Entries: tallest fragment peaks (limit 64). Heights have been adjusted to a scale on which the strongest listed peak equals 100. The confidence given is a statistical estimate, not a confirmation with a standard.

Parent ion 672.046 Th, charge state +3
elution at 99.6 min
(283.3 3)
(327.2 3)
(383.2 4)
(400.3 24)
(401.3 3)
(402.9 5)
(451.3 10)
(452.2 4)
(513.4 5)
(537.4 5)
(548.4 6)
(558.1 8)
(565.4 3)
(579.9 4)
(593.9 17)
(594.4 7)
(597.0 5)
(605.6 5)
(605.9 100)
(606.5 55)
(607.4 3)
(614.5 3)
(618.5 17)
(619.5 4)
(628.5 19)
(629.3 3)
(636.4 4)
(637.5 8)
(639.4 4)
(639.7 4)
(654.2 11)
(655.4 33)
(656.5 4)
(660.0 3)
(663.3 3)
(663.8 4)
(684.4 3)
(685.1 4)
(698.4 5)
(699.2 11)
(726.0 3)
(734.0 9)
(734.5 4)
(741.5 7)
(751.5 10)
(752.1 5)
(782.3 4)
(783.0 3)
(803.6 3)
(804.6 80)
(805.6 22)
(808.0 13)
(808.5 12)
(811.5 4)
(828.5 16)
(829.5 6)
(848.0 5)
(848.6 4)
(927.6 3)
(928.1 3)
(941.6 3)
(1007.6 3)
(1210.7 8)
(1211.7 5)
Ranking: {"[TMTpro]-TVLWPN[Deamidated]GLSLDIPAGR": "95%"}
Mods: a TMTpro tag on the N-terminus and deamidation on N6 | Chemical formula: C86[13C]7H149N21[15N]2O26 | Share of listed intensity explained: 60% | Cleavages seen: 9 of 15 | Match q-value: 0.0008
Annotated peaks: 605.9 = y_12²⁺, 804.6 = b_4, 400.3 = y_4, 805.6 = b_4 isotope, 628.5 = y_6, 618.5 = b_3, 593.9 = b_8²⁺, 828.5 = y_8, 808.0 = b_12²⁺, 699.2 = y_13²⁺, 751.5 = b_11²⁺, 451.3 = b_5²⁺, 1210.7 = y_12, 637.5 = b_9²⁺, 741.5 = y_7, 829.5 = y_8 isotope, 513.4 = y_5, 1211.7 = y_12 isotope, 619.5 = b_3 isotope, 811.5 = y_8-NH3, 383.2 = y_4-NH3, 401.3 = y_4 isotope, 629.3 = y_6 isotope, 941.6 = y_9

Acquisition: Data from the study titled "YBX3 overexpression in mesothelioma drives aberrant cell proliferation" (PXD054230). The sample originates from Homo sapiens. The study examines changes in RNA-binding proteins in malignant pleural mesothelioma using orthogonal organic phase separation (OOPS). Interfaces (RNA-bound proteins) and inputs (total proteome) of three patient-derived mesothelioma cell lines and healthy primary control cells grown under standard conditions were TMT-multiplexed and analysed, with each deposited result covering all cell lines. Sample details: material: cultured cells; extract: OOPS interface (RNA-bound proteins); mixed conditions: mesothelioma patient-derived cell lines 7T, 8T, 13T and healthy primary control cells. Digestion of the proteins employed trypsin. Peptides were fragmented with CID and the spectra were recorded on Orbitrap Fusion Lumos. The fragment scans are low resolution (about ±0.5 m/z).